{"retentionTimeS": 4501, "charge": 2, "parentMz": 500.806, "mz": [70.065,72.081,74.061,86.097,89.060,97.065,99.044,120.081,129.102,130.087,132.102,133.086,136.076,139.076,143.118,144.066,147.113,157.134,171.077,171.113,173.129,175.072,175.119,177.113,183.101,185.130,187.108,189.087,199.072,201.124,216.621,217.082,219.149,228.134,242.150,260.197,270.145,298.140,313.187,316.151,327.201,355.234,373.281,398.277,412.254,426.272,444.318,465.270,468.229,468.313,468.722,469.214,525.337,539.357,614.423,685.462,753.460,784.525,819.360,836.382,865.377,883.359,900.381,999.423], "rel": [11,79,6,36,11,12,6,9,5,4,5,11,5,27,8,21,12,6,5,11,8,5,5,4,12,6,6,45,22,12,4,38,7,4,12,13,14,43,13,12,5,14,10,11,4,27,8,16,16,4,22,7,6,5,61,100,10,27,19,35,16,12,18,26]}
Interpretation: DTVAGLALIK
Estimated confidence: 99%
Mods: none
Formula: C45H81N11O14
Monoisotopic mass: 999.5964 Da
Matched intensity: 59%
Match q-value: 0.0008
Protein: Nicotinamide phosphoribosyltransferase (NAMPT, P43490)
Measured neutral mass: 999.597 Da
Residues the ladder does not order: D1-T2, G5-L6
Fragment annotation:
72.081 Imm-V
74.061 Imm-T
86.097 Imm-L/I
129.102 y1-H2O+
130.087 y1-NH3+
143.118 int(VA-CO)
147.113 y1+
157.134 int(LA-CO)
171.113 int(VA)
173.129 int(TV-CO)
185.130 int(LA)
189.087 a2+
199.072 b2-H2O+
201.124 int(TV)
217.082 b2+
228.134 int(VAG)
242.150 int(AGL)
260.197 y2+
298.140 b3-H2O+
313.187 int(AGLA)
316.151 b3+
355.234 int(GLAL)
373.281 y3+
444.318 y4+
614.423 y6+
685.462 y7+
784.525 y8+

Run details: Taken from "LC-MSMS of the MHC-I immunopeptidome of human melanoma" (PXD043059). Taxonomy: Homo sapiens. The sample: extract: MHC class I immunoprecipitated peptides. Sample preparation did not include digestion with a protease. Acquisition was done on orbitrap.